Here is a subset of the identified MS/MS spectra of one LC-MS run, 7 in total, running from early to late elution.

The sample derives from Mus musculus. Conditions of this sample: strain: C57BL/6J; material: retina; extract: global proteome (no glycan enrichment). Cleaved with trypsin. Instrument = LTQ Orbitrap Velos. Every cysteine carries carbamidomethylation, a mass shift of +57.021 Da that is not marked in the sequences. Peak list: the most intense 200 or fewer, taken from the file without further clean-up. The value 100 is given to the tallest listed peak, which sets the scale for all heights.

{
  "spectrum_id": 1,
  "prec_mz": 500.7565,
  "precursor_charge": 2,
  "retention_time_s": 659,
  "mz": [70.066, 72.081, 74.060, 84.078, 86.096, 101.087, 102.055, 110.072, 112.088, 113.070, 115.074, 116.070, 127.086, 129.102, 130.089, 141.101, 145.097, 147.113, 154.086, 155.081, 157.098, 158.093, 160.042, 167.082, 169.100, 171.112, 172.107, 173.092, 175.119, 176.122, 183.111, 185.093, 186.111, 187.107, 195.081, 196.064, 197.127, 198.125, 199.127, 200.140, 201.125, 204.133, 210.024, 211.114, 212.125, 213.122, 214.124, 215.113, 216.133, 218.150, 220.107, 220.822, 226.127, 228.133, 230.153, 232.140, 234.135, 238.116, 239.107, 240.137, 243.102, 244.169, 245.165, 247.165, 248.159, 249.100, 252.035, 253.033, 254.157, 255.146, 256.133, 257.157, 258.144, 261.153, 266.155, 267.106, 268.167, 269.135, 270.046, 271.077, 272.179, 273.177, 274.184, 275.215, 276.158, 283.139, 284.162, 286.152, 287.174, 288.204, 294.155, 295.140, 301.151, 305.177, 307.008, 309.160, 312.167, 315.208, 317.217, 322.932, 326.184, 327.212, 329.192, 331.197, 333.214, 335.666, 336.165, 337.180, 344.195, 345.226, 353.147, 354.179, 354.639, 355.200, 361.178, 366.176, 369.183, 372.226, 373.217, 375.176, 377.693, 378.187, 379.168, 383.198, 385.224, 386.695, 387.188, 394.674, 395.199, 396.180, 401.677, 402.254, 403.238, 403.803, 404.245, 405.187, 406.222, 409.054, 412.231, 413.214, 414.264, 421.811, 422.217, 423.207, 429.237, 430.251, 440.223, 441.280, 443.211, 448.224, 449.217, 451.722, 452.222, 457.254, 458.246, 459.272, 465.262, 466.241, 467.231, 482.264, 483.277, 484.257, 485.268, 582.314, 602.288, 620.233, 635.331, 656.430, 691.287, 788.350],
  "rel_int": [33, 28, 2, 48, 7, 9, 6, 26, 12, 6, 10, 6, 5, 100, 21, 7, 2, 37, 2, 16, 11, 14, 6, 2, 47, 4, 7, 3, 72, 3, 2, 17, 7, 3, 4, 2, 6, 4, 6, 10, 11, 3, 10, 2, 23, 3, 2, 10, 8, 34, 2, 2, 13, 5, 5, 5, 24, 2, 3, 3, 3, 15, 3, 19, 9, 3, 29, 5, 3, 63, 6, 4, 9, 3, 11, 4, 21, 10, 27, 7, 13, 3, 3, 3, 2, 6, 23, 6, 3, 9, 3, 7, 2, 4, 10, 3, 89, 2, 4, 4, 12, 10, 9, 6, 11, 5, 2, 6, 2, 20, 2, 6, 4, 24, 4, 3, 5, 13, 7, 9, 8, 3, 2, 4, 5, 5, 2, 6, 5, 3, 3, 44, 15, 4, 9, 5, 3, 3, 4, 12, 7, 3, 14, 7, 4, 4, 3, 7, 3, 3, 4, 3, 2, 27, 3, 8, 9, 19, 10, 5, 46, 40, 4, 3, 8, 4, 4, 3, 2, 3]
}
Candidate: VEHTQTGTK
Conf.: 90%
Calculated mass: 999.4985 Da
Mass error: -0.1 ppm
Share of listed intensity explained: 15%
Marked peaks: y1 = 147.113; y2 = 248.159; y3 = 305.177; y4 = 406.222; y6 = 635.331; y7^2 = 386.695; b3 = 366.176; b4 = 467.231; y1-H2O = 129.102; y2-H2O = 230.153; y3-H2O = 287.174; y6-H2O^2 = 309.160; y7-H2O^2 = 377.693; y7-NH3^2 = 378.187; b4-H2O = 449.217; a2 = 201.125; imm V = 72.081; imm T = 74.060; imm E = 102.055; imm H = 110.072

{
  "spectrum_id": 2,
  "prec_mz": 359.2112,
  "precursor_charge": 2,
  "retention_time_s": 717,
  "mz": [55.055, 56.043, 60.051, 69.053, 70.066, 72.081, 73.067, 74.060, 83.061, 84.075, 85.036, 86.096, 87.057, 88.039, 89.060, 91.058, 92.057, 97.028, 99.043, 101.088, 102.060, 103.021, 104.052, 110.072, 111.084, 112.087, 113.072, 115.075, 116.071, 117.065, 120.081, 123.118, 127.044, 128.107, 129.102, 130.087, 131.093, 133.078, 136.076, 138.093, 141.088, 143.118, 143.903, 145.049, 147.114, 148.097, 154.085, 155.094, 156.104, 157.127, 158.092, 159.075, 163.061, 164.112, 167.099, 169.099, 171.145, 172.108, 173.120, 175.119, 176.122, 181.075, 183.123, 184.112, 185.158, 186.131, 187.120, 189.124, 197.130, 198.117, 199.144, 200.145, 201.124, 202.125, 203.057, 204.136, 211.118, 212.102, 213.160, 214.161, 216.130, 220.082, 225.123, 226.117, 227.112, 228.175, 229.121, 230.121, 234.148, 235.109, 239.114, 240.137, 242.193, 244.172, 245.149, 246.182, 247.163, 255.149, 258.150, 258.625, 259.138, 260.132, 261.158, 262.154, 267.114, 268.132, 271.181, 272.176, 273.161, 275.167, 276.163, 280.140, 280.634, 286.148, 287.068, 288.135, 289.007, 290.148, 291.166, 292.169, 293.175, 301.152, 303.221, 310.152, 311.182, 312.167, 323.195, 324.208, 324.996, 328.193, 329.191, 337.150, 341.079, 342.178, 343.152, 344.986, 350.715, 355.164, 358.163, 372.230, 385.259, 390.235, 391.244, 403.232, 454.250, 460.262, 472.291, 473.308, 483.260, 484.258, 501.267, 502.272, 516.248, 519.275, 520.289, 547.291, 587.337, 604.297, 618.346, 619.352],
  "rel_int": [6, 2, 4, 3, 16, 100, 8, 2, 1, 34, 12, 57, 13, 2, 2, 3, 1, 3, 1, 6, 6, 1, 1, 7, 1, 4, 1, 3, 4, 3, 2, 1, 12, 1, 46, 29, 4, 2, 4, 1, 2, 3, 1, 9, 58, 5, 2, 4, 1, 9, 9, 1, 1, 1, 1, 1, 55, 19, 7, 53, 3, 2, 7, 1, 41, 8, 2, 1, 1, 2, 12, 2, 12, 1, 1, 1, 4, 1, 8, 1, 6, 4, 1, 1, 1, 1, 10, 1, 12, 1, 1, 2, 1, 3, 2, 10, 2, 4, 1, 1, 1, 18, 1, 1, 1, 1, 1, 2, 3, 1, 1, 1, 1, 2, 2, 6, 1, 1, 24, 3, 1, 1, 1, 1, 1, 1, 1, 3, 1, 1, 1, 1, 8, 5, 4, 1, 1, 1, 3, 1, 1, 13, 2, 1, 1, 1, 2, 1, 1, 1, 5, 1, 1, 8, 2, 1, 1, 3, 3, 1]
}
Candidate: VVEVGSK
Conf.: 99%
Calculated mass: 716.4069 Da
Mass error: +1.4 ppm
Share of listed intensity explained: 33%
Marked peaks: y1 = 147.114; y2 = 234.148; y3 = 291.166; y4 = 390.235; y5 = 519.275; y6 = 618.346; b2 = 199.144; y1-H2O = 129.102; y1-NH3 = 130.087; y4-H2O = 372.230; y5-H2O = 501.267; imm V = 72.081; b2 iso1 = 200.145; y3 iso1 = 292.169; y3 iso2 = 293.175; y5-H2O iso1 = 502.272; y6 iso1 = 619.352

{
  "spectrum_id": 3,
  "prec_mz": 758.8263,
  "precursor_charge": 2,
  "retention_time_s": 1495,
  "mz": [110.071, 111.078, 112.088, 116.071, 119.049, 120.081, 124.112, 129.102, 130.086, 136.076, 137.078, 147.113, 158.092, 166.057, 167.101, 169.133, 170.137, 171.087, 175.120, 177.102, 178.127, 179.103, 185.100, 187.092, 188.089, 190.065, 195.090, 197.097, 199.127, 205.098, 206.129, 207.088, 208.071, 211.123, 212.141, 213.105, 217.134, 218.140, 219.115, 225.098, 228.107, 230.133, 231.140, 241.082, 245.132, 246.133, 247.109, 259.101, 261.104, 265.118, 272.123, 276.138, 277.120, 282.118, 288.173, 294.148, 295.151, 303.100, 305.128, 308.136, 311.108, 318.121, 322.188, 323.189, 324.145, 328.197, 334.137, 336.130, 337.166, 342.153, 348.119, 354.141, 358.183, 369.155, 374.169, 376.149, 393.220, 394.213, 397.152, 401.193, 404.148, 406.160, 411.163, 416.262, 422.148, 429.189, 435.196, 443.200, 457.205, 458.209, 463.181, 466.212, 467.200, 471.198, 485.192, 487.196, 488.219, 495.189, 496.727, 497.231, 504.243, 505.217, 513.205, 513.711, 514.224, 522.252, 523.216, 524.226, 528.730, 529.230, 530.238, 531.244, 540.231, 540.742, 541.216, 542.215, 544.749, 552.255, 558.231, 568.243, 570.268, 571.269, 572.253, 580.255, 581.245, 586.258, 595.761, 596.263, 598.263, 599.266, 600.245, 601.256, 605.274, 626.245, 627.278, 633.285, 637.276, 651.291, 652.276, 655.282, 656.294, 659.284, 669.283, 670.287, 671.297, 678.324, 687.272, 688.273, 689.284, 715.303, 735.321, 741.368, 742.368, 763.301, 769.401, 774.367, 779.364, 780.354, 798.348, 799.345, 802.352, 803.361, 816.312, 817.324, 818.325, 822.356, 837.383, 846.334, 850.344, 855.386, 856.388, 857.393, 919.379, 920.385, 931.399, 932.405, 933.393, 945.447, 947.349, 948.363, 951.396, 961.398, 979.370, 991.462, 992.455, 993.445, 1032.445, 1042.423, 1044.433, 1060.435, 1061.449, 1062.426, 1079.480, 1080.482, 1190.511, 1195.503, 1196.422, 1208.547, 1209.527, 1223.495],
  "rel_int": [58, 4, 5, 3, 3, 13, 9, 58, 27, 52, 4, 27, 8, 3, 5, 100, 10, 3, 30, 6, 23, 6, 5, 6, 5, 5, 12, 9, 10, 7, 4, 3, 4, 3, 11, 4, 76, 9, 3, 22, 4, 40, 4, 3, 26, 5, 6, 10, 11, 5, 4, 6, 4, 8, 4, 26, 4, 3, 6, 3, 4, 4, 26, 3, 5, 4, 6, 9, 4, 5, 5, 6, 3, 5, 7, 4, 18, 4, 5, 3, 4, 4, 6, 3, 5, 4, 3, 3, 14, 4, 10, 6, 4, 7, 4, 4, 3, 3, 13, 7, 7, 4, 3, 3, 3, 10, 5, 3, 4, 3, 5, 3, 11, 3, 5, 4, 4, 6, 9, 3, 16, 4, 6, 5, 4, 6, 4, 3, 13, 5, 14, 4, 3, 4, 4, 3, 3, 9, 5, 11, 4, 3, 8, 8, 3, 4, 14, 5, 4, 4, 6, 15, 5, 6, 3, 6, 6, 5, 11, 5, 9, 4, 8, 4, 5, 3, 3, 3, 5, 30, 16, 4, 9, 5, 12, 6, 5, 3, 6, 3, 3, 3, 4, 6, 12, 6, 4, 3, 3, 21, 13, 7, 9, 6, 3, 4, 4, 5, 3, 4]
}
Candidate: LMESHGFEEYM[+15.9949]K
Conf.: 99%
Calculated mass: 1515.6374 Da
Mass error: +0.4 ppm
Share of listed intensity explained: 44%
Marked peaks: y1 = 147.113; y2 = 294.148; y3 = 457.205; y4 = 586.258; y5 = 715.303; y7 = 919.379; y8^2 = 528.730; y9^2 = 572.253; b2 = 245.132; b3 = 374.169; b5 = 598.263; b6 = 655.282; b7 = 802.352; b8 = 931.399; b9 = 1060.435; b10 = 1223.495; y1-H2O = 129.102; y1-NH3 = 130.086; y2-H2O = 276.138; y2-NH3 = 277.120; y4-CH4SO = 522.252; y4-H2O = 568.243; y7-CH4SO = 855.386; y8-CH4SO^2 = 496.727; y9-CH4SO = 1079.480; b4-H2O = 443.200; b5-H2O = 580.255; b6-H2O = 637.276; b9-H2O = 1042.423; a2 = 217.134; a5 = 570.268; a9 = 1032.445; a10 = 1195.503; int(SHG) = 282.118; int(GFE) = 334.137; int(ESH-H2O) = 336.130; int(HGF) = 342.153; int(MES) = 348.119; int(ESH) = 354.141; int(FEE) = 406.160; int(ESHG) = 411.163; int(SHGF) = 429.189; int(GFEE) = 463.181; int(HGFE) = 471.198; imm H = 110.071; imm F = 120.081; imm Y = 136.076; imm Y iso1 = 137.078; b2 iso1 = 246.133; y2 iso1 = 295.151; y3 iso1 = 458.209; y8-CH4SO^2 iso1 = 497.231; y8^2 iso1 = 529.230; a5 iso1 = 571.269; b5 iso1 = 599.266; b7 iso1 = 803.361; y7-CH4SO iso1 = 856.388; y7-CH4SO iso2 = 857.393; y7 iso1 = 920.385; b8 iso1 = 932.405; y9-CH4SO iso1 = 1080.482

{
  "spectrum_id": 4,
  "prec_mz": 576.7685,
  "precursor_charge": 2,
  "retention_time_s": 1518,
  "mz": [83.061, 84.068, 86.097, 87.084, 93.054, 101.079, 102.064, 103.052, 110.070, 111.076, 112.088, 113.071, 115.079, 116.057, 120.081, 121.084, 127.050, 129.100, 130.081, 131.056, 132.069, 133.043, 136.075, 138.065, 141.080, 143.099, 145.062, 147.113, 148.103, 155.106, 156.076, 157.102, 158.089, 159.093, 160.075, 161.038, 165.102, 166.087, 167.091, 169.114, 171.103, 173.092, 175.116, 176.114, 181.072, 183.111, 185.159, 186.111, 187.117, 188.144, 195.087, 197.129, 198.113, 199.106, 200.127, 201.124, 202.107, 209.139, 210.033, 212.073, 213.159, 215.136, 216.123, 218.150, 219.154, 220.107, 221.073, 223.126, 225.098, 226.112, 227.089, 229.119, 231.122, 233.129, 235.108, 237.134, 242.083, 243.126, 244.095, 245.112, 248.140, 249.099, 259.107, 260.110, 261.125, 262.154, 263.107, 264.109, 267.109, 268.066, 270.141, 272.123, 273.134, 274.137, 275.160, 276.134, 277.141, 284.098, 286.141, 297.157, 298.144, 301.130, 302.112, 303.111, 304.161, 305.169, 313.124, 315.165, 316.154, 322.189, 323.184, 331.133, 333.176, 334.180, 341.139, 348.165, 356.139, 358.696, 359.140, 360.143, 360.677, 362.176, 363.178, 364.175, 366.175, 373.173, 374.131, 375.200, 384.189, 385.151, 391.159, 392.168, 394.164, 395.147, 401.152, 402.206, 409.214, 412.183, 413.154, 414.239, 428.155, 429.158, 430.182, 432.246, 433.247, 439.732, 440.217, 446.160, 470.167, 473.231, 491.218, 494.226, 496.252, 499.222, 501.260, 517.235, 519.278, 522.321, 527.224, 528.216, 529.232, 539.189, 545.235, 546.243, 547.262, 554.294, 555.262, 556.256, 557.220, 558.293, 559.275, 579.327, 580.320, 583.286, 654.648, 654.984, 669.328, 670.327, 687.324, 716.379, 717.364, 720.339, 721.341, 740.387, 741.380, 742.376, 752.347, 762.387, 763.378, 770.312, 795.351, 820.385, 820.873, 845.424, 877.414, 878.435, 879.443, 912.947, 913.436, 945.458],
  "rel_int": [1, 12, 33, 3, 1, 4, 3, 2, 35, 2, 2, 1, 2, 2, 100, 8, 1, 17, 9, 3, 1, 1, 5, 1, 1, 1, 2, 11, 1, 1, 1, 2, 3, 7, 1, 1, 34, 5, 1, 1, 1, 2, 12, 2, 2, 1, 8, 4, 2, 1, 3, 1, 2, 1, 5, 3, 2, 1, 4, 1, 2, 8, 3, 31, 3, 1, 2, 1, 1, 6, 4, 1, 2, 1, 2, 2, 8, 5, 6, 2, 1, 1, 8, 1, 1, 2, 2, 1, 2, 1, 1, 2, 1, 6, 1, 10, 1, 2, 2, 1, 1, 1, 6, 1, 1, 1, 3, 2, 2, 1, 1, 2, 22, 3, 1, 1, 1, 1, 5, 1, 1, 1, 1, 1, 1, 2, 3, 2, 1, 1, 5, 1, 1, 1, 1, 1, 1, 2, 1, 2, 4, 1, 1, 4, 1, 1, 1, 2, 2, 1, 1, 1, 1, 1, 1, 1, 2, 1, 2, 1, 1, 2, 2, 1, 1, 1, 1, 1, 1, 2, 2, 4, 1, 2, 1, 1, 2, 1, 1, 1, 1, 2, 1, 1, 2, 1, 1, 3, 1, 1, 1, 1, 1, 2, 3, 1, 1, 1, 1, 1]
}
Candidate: FQDWGSVDAK
Conf.: 99%
Calculated mass: 1151.5247 Da
Mass error: -2.0 ppm
Share of listed intensity explained: 35%
Marked peaks: y1 = 147.113; y2 = 218.150; y3 = 333.176; y4 = 432.246; y5 = 519.278; b2 = 276.134; b3 = 391.159; y2-NH3 = 201.124; y3-H2O = 315.165; y3-NH3 = 316.154; y4-H2O = 414.239; y6-H2O = 558.293; y6-NH3 = 559.275; y9-H2O^2 = 494.226; b2-NH3 = 259.107; b3-NH3 = 374.131; a2 = 248.140; int(VDA) = 286.141; int(SVDA) = 373.173; imm F = 120.081; imm W = 159.093; imm F iso1 = 121.084; y2 iso1 = 219.154; b2-NH3 iso1 = 260.110; y3 iso1 = 334.180; y4 iso1 = 433.247

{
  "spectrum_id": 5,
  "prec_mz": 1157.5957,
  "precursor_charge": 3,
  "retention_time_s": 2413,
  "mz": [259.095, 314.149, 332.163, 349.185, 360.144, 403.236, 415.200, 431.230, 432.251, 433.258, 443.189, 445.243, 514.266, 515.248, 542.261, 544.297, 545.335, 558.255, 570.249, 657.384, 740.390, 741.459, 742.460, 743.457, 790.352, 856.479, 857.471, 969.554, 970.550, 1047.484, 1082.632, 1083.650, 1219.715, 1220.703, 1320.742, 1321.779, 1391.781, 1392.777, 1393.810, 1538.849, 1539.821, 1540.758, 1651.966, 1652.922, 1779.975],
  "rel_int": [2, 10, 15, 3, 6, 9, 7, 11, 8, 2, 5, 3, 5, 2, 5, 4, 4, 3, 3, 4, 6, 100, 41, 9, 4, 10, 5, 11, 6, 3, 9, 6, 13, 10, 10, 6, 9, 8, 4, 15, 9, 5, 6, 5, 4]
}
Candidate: TEEPSFVLLDTDASGEQLFATHLLDPVLGSLR
Conf.: 90%
Calculated mass: 3469.7617 Da
Mass error: +1.0 ppm
Share of listed intensity explained: 65%
Marked peaks: y4 = 432.251; y5 = 545.335; y7 = 741.459; y8 = 856.479; y9 = 969.554; y10 = 1082.632; y11 = 1219.715; y12 = 1320.742; y13 = 1391.781; y14 = 1538.849; y15 = 1651.966; y16 = 1779.975; b3 = 360.144; b7 = 790.352; y4 iso1 = 433.258; y7 iso1 = 742.460; y7 iso2 = 743.457; y9 iso1 = 970.550; y13 iso1 = 1392.777

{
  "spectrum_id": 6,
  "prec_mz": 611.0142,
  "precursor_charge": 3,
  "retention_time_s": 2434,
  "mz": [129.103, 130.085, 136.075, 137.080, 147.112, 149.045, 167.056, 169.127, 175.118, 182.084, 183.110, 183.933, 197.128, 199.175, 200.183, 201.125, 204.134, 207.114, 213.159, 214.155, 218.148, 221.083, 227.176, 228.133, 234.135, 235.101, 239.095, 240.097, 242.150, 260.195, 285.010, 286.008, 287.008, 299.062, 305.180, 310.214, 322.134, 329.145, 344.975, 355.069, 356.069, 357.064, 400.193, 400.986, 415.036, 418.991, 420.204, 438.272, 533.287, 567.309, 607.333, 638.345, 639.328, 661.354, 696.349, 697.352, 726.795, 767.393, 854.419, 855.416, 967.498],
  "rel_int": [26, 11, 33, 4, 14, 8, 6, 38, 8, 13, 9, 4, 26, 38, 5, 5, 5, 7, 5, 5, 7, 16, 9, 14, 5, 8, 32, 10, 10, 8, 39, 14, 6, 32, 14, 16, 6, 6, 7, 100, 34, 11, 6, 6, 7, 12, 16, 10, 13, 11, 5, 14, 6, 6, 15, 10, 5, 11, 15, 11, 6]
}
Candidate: LLPVLQEALSAYLDSAK
Conf.: 99%
Calculated mass: 1830.0139 Da
Mass error: +3.8 ppm
Share of listed intensity explained: 34%
Marked peaks: y1 = 147.112; y2 = 218.148; y3 = 305.180; y4 = 420.204; y5 = 533.287; y6 = 696.349; y7 = 767.393; y8 = 854.419; y9 = 967.498; b2 = 227.176; y1-H2O = 129.103; y1-NH3 = 130.085; y2-NH3 = 201.125; y12-H2O^2 = 639.328; a2 = 199.175; int(QEA) = 329.145; int(PVLQE) = 567.309; int(PVLQEA) = 638.345; imm Y = 136.075; imm Y iso1 = 137.080; y6 iso1 = 697.352; y8 iso1 = 855.416

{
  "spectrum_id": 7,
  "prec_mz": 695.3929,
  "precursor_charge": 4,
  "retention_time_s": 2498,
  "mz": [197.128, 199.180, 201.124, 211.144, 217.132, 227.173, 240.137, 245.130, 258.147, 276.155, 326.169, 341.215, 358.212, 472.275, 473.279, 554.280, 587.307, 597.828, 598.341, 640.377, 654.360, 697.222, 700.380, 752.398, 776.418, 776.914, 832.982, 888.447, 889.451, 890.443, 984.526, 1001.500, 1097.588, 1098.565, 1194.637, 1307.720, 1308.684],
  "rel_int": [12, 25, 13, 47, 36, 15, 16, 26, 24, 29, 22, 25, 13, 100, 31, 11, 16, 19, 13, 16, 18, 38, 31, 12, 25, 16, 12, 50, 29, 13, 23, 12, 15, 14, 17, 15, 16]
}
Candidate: LPFPIIDDKGRDLAILLGMLDPVEK
Conf.: 90%
Calculated mass: 2777.5401 Da
Mass error: +0.9 ppm
Share of listed intensity explained: 69%
Marked peaks: y2 = 276.155; y4 = 472.275; y5 = 587.307; y6 = 700.380; y8 = 888.447; b2 = 211.144; b3 = 358.212; b14^2 = 776.418; b15^2 = 832.982; y2-H2O = 258.147; y10-NH3 = 1097.588; b24-H2O^2 = 1307.720; int(PV) = 197.128; int(II-CO) = 199.180; int(PF-CO) = 217.132; int(II) = 227.173; int(PF) = 245.130; int(LDP) = 326.169; int(PIIDD) = 554.280; y4 iso1 = 473.279; b14^2 iso1 = 776.914; y8 iso1 = 889.451